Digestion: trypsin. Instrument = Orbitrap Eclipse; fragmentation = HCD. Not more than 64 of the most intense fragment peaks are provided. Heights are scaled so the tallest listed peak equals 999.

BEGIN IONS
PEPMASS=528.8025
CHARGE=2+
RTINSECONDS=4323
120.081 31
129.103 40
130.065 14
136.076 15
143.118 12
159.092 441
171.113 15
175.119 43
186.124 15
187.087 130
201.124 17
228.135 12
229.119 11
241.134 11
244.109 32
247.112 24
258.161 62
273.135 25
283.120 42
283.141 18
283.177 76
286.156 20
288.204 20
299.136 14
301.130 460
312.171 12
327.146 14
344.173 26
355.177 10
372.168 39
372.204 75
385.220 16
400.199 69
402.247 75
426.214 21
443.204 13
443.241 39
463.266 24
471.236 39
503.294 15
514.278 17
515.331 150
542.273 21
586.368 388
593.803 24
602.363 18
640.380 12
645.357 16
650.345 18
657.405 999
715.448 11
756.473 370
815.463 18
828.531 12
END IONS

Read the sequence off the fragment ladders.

The neutral mass of the precursor (m/z 528.8025, 2+) is 1055.590 Da.

The y ions, taken from the C-terminus, build up from water plus a proton (19.018):
y1 175.119: +156.101 = R
y2 288.204: +113.085 = L/I
y3 402.247: +114.043 = N
y4 515.331: +113.084 = L/I
y5 586.368: +71.037 = A
y6 657.405: +71.037 = A
y7 756.473: +99.068 = V
Subtracting the last y ion from MH+: 300.12 = tentatively H + Y, or N + W, order unknown

b series | from N-terminus | start H+ (1.007):
b(n) 301.130: +300.123 = tentatively H + Y, or N + W, order unknown
b(n) 400.199: +99.069 = V
b(n) 471.236: +71.037 = A
b(n) 542.273: +71.037 = A

That gives <300.123>VAALNLR; these steps do not settle the rest. Read L as L or I.

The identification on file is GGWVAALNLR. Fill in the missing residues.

Gap 300.123 -> GGW (300.122)
Peptide mass: 1055.588 Da (calculated).

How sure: firm
Annotated peaks: 657.405 y(6); 301.130 b(3); 159.092 immonium W; 586.368 y(5); 756.473 y(7); 515.331 y(4); 372.204 a(4); 402.247 y(3); 400.199 b(4); 258.161 internal WV-CO; 175.119 y(1); 283.120 b(3)-H2O; 471.236 b(5); 443.241 a(5); 244.109 internal GW; 273.135 a(3); 463.266 y(8)-NH3++; 542.273 b(6); 286.156 internal WV; 288.204 y(2); 514.278 a(6); 385.220 y(3)-NH3; 171.113 internal VA; 640.380 y(6)-NH3; 228.135 internal LN; 143.118 internal VA-CO